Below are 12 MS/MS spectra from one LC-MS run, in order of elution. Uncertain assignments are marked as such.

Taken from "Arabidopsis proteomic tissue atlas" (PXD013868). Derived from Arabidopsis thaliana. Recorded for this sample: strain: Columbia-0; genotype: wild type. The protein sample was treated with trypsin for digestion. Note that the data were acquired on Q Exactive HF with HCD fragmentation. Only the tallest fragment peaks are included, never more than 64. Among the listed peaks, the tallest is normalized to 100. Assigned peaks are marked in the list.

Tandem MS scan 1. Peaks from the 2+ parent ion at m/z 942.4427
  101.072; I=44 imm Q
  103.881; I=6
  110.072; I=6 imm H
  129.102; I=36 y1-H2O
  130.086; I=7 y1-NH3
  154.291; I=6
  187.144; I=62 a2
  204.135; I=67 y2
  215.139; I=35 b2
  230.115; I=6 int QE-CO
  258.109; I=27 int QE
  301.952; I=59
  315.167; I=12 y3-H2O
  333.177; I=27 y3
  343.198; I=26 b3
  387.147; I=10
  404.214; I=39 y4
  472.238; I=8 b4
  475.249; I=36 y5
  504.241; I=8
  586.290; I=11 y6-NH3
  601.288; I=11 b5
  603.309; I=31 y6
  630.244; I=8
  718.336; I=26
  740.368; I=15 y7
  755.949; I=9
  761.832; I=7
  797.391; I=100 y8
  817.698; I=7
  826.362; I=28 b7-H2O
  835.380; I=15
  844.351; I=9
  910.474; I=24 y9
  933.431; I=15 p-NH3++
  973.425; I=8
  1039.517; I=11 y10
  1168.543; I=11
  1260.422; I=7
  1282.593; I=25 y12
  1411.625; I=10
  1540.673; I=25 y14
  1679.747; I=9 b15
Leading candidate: TLQEENEEIGHQAAEGK with an M+1 precursor [99%]
Modifications: none | Elemental formula: C77H123N23O32 | Bonds covered: 13 of 16 | Order not shown by the fragments: T1-L2, N6-E7, G16-K17

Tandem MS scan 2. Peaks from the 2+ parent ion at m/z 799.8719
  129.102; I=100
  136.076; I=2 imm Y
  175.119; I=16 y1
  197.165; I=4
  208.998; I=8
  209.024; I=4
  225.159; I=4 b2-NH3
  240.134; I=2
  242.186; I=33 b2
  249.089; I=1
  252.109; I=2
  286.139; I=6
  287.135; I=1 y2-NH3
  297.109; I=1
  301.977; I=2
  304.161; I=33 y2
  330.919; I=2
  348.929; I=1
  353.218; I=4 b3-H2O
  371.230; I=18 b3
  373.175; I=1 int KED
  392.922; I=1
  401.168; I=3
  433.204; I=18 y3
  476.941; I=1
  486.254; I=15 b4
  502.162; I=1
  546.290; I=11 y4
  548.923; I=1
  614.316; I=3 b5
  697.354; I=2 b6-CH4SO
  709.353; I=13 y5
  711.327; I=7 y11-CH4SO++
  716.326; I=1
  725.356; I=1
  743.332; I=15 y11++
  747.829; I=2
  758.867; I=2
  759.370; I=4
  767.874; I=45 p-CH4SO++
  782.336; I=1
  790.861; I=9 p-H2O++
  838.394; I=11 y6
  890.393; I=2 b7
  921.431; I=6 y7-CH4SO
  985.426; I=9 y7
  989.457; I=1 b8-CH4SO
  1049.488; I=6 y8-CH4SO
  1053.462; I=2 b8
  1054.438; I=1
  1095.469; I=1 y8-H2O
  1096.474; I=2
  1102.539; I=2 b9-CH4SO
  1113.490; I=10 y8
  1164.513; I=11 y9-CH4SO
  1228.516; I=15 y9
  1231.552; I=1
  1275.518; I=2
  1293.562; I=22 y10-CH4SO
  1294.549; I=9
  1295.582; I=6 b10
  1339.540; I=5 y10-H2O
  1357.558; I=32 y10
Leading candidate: LKEDQM(+15.99)EYIEER [50%]; or LKEDQM(+15.99)EYLEER [50%]
The sequence fits with Ile and with Leu.

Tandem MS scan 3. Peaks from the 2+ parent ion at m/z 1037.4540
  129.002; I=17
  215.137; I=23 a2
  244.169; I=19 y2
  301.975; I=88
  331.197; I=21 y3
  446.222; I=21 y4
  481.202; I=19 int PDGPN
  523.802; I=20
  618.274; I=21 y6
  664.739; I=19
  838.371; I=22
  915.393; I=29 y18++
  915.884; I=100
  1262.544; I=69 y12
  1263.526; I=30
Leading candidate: ELPDGPNSPTESTEGDDSPK with an M+2 precursor [85%]
Modifications: none | Elemental formula: C84H130N22O39 | Bonds covered: 6 of 19 | Order not shown by the fragments: E1-L2, P3-S8, P9-E14, G15-D16, P19-K20

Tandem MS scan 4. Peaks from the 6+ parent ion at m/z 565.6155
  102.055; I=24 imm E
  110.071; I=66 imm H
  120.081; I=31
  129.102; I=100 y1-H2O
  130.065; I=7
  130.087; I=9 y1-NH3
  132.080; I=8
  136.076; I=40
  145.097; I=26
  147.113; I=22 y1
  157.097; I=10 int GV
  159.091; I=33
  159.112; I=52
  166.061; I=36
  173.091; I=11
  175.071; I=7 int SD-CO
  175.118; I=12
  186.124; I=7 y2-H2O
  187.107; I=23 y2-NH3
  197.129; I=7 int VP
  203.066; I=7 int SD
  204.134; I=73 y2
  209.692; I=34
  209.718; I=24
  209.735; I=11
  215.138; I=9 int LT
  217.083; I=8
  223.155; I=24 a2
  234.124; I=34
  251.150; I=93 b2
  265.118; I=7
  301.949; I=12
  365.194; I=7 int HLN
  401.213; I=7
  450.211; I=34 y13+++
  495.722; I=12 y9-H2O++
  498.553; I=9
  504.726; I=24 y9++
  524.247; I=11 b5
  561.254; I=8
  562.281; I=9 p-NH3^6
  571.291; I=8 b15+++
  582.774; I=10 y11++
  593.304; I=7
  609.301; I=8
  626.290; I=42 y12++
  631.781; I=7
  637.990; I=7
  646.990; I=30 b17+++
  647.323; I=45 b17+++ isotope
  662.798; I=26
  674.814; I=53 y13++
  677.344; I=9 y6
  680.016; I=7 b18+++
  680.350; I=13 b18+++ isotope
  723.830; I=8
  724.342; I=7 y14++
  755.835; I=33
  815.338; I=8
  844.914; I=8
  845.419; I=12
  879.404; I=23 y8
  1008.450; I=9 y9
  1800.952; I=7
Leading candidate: IHSDALTEKLEEAHHLNVPSGVEDSTEKDGK with an M+3 precursor [70%]; or IHSDALTEKLEEAHHLN(+0.98)VPSGVEDSTEKDGK with an M+2 precursor [20%]
A deamidated peptide is hard to tell from a heavier isotope of the unmodified one.

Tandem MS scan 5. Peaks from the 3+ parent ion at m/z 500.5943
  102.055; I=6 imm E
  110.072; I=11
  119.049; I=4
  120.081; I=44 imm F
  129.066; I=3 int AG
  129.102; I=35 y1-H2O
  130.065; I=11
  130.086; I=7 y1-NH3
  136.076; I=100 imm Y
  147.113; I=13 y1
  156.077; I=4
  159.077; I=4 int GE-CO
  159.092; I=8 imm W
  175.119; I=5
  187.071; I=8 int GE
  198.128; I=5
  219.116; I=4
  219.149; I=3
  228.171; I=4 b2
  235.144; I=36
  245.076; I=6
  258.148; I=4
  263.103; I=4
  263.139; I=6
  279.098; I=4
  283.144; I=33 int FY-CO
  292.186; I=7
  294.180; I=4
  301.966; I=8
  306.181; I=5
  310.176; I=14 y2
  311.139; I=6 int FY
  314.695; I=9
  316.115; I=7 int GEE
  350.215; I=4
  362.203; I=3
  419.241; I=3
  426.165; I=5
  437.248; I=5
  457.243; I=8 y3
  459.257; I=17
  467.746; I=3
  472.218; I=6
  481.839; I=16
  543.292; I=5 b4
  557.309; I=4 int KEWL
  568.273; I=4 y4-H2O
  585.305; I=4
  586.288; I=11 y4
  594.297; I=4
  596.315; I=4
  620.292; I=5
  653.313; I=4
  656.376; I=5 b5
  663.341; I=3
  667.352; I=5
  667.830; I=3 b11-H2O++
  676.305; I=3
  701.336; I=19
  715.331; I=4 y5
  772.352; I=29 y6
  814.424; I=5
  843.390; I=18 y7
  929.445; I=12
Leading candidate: VKEWLAGEEFYK with an M+1 precursor [99%]
Modifications: none | Elemental formula: C72H103N15O20 | Bonds covered: 9 of 11 | Order not shown by the fragments: V1-K2, E3-W4

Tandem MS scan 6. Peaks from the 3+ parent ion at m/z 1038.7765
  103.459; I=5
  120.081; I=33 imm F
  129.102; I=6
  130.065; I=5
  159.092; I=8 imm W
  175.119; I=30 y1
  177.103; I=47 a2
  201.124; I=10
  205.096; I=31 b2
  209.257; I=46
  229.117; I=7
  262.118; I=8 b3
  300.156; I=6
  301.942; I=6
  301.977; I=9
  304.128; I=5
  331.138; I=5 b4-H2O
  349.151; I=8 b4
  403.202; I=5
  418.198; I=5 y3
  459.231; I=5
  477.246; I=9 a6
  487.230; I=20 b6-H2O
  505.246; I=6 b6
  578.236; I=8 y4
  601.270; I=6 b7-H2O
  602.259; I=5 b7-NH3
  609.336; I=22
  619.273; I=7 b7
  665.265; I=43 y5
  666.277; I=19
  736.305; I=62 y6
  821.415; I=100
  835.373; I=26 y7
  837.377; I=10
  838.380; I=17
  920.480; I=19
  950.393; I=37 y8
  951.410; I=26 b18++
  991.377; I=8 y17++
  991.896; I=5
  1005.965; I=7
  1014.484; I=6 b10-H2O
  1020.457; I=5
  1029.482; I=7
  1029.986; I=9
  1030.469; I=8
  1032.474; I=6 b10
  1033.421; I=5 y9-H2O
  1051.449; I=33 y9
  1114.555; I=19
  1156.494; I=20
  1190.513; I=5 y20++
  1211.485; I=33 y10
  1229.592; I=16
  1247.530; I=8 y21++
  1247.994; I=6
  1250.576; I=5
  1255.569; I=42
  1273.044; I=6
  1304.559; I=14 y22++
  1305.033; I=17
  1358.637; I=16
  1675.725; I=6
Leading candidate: GFGSGVNNWIVHM(+15.99)EGGGWC(+57.02)TDVASC(+57.02)NER with an M+2 precursor [80%]; or GFGSGVNNWIVHMEGGGW(+15.99)C(+57.02)TDVASC(+57.02)NER with an M+2 precursor [15%]
These differ only in where the modification sits.

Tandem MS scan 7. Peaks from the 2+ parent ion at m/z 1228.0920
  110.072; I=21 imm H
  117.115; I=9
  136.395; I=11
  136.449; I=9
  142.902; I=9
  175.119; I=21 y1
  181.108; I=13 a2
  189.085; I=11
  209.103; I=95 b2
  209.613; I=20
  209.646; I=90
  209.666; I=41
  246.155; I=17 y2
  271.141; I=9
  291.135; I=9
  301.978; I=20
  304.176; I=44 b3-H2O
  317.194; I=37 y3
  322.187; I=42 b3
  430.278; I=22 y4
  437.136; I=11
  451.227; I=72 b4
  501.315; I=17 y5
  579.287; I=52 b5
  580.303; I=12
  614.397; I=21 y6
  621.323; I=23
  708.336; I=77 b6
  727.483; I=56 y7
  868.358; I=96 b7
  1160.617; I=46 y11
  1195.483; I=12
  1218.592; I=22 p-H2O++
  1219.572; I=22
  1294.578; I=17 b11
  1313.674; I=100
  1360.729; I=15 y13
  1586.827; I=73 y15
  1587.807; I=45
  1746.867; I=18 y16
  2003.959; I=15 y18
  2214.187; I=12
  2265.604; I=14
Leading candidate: HALEQEC(+57.02)PETVSC(+57.02)ADILALAAR with an M+1 precursor [99%]
Modifications: carbamidomethylation on C7 and carbamidomethylation on C13 | Elemental formula: C102H168N30O36S2 | Bonds covered: 15 of 21 | Order not shown by the fragments: H1-A2, P8-E9, T10-V11, S12-D15

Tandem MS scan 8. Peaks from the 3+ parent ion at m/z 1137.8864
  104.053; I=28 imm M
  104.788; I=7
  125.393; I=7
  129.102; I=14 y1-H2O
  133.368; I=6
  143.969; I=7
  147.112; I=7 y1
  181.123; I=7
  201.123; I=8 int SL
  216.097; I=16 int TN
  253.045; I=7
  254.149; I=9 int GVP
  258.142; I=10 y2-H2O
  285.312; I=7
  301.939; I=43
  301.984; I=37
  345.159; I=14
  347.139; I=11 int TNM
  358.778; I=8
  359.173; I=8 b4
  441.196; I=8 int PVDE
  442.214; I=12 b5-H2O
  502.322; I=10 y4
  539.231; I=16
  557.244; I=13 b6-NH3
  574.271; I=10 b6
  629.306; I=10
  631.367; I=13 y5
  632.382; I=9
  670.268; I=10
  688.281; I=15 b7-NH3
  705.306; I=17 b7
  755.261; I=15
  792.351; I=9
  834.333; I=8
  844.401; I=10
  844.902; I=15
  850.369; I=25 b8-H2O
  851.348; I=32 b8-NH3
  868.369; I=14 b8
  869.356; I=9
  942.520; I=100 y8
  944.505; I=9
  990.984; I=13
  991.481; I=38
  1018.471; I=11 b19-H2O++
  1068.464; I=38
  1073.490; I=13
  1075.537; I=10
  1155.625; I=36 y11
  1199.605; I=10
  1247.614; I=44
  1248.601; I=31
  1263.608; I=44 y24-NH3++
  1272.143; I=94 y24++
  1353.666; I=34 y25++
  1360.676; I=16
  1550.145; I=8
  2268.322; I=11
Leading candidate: LGMGTNMYPSSSLLENKDDTTGGVPVDELIEK with an M+1 precursor [90%]
Modifications: none | Elemental formula: C145H236N36O54S2 | Bonds covered: 9 of 31 | Order not shown by the fragments: L1-G4, T5-N6, P9-T21, G22-V24, P25-D27, L29-E31

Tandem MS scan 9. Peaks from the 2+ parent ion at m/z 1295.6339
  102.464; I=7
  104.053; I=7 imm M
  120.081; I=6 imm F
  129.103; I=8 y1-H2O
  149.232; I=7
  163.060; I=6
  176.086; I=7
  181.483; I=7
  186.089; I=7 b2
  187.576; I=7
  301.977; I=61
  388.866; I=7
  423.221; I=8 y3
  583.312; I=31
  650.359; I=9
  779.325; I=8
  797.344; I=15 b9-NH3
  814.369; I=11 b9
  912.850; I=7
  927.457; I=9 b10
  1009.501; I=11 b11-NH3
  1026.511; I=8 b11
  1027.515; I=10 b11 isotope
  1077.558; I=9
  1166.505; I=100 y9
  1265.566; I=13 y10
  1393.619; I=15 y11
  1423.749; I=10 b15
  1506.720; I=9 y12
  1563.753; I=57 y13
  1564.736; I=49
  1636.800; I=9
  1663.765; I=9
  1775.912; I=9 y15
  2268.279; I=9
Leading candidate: GQGETGANVLVGIQVPEQEMEEFK with an M+1 precursor [90%]
Modifications: none | Elemental formula: C111H177N29O40S | Bonds covered: 9 of 23 | Order not shown by the fragments: G1-Q2, G3-V9, P16-E21, E22-K24

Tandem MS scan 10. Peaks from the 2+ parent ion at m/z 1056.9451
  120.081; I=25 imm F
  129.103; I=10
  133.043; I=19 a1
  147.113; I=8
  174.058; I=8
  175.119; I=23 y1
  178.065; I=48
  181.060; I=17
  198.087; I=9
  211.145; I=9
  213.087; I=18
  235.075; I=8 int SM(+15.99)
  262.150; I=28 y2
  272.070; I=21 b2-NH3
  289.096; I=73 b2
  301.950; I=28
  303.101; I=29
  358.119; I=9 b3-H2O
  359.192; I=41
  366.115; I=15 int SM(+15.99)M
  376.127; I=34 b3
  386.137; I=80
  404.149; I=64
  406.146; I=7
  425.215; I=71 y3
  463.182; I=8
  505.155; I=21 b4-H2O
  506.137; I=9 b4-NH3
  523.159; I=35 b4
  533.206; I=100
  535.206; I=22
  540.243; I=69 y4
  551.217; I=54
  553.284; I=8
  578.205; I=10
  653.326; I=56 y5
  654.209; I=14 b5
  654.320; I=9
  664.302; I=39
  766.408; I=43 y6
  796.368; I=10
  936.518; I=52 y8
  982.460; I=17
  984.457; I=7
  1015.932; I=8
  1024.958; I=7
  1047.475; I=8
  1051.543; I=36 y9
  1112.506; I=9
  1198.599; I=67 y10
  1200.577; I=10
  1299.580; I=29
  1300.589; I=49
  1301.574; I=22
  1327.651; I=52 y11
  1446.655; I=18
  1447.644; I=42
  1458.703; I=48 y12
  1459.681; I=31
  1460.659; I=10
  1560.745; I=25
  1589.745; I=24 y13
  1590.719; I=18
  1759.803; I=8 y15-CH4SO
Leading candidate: C(+57.02)QSM(+15.99)MMEFDGLLLDYSR with an M+1 precursor [99%]
Modifications: carbamidomethylation on C1 and oxidation on M4 | Elemental formula: C88H138N22O30S4 | Bonds covered: 14 of 16 | Order not shown by the fragments: C1-Q2, G10-L11

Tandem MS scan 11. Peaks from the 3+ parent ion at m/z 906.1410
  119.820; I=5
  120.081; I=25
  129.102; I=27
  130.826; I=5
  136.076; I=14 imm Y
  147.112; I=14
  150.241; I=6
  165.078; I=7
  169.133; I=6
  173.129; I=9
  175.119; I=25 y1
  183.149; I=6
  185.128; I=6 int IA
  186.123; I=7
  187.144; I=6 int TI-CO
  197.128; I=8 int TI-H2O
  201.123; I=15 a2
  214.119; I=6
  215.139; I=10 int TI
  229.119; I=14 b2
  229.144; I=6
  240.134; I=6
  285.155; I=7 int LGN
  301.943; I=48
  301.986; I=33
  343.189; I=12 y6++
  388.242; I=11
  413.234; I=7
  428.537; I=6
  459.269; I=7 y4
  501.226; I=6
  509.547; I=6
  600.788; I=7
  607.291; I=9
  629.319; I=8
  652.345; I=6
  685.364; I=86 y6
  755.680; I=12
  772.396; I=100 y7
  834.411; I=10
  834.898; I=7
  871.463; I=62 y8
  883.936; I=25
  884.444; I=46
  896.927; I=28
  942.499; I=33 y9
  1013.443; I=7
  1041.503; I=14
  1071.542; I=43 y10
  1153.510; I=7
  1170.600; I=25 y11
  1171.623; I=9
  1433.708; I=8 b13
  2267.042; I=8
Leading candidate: VEKVDLYEN(+0.98)GTIAIVEAVSPELGNR [90%]
Modifications: deamidation on N9 | Elemental formula: C119H194N30O42 | Bonds covered: 10 of 24 | Order not shown by the fragments: V1-E2, K3-A13, P20-E21, L22-N24

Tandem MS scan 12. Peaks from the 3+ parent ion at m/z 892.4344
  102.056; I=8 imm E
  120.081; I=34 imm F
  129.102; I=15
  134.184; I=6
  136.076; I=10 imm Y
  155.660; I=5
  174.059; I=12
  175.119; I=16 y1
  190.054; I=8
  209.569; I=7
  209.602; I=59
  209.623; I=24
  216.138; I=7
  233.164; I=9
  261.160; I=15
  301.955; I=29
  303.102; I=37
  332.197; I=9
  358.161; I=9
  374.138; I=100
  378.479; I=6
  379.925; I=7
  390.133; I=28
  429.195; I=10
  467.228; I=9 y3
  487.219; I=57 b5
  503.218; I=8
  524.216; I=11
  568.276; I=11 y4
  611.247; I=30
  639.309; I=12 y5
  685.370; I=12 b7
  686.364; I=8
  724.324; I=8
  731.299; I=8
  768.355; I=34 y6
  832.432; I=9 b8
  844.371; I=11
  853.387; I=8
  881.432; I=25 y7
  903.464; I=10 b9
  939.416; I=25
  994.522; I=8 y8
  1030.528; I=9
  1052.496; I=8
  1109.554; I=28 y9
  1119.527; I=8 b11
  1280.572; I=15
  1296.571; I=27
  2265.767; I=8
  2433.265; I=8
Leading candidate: RSN(+0.98)GAVVFASETC(+57.02)ALDLIEATYER with an M+2 precursor [90%]
Modifications: deamidation on N3 and carbamidomethylation on C13 | Elemental formula: C114H181N31O41S | Bonds covered: 13 of 23 | Order not shown by the fragments: R1-A5, S10-E11, T12-L15, Y22-E23